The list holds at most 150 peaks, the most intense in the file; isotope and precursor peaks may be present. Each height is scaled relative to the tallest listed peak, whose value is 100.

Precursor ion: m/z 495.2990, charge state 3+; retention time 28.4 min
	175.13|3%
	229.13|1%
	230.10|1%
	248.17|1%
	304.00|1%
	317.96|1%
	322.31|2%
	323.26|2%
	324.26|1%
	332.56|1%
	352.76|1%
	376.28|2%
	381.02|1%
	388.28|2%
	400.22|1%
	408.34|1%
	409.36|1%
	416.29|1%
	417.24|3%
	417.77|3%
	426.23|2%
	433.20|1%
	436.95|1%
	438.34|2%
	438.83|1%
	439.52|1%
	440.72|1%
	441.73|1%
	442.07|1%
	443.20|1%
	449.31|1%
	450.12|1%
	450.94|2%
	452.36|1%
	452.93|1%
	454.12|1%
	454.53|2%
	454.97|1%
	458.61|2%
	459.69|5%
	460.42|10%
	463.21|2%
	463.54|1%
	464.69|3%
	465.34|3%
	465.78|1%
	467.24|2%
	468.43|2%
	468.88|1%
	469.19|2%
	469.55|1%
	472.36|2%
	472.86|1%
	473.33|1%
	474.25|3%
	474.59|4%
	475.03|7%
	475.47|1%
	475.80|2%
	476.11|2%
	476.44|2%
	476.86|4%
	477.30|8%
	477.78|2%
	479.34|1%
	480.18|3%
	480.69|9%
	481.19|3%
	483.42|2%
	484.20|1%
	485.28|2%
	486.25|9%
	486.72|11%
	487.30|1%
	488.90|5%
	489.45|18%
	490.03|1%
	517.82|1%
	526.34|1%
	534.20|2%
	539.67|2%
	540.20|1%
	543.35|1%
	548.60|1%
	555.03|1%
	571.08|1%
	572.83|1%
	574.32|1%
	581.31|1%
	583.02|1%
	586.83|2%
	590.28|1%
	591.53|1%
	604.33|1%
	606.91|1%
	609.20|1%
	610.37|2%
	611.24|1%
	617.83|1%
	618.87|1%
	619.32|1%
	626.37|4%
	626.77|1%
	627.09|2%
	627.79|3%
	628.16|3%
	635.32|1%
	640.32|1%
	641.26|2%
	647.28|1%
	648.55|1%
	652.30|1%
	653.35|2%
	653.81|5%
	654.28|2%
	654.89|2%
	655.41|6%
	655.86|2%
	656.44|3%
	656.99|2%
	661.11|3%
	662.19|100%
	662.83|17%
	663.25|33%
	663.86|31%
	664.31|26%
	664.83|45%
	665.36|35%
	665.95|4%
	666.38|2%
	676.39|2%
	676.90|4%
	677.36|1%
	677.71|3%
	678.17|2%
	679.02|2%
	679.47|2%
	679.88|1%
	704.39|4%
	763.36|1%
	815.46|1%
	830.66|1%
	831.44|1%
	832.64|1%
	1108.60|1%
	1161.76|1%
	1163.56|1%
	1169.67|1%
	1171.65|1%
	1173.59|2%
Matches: {"[+304.2071]-AGTTQGGK[+304.2071]R": "90%"}
Mods: a TMTpro tag on the N-terminus and a TMTpro tag on K8; Share of listed intensity explained: 12%; Bonds covered: 3 of 8; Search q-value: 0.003; From protein: E3 ubiquitin-protein ligase HUWE1 (HUWE1, Q7Z6Z7); Observed mass: 1482.875 Da
Peaks accounted for: 175.13 is y1 +R | 664.83 is y3 +GK[+304.2071] | 376.28 is b1 +[+304.2071]-A | 655.41 is b8^2 | 489.45 is precursor-H2O^3

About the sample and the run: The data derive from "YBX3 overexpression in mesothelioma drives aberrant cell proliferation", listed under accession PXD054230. Organism of origin: Homo sapiens. Peptides were produced with trypsin as the protease. Precursors were fragmented using CID; instrument: Orbitrap Fusion Lumos. MS2 resolution: low (0.5 m/z tolerance).